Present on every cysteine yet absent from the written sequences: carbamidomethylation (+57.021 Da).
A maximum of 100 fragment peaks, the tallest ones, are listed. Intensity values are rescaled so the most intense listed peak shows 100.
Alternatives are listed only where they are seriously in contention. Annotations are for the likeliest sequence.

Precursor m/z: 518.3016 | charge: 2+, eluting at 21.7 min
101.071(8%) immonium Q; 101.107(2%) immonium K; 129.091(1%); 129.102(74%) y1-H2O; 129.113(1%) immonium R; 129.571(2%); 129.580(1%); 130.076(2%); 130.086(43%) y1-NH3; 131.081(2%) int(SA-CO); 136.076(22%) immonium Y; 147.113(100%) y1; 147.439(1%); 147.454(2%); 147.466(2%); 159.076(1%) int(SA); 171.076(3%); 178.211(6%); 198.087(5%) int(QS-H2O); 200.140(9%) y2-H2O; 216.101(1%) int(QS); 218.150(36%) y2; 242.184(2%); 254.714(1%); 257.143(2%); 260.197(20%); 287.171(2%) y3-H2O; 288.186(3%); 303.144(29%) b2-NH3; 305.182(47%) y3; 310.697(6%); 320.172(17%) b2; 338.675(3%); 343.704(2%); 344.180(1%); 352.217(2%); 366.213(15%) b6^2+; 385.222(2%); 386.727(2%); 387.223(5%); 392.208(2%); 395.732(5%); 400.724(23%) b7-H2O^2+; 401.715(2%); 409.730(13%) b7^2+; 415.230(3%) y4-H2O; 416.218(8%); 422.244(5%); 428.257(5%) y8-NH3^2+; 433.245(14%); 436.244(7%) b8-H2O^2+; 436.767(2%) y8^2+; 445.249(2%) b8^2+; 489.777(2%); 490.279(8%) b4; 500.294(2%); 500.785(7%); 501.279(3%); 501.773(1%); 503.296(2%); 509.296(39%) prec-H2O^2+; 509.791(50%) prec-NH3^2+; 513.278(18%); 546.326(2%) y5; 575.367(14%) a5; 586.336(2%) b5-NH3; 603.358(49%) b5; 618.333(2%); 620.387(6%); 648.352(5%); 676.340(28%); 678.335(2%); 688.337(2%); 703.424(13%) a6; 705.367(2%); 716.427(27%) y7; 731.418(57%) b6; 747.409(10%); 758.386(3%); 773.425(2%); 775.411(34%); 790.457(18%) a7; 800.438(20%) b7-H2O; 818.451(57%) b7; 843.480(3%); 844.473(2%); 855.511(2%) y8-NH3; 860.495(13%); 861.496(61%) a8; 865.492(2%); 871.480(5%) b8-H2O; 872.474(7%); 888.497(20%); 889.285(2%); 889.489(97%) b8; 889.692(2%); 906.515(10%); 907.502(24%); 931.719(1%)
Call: YRIGIQSAK - high, 95%
Modified residues: none | Matched intensity: 75% | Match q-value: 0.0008

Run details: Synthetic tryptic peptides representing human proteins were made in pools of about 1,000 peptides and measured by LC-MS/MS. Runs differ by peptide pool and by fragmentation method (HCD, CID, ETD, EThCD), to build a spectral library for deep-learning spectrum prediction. The sample: run type: standard; material: synthetic tryptic peptide pool. Instrument used: Orbitrap Fusion ETD. Fragmentation used: HCD. No biological sample was used; the peptides were synthesised.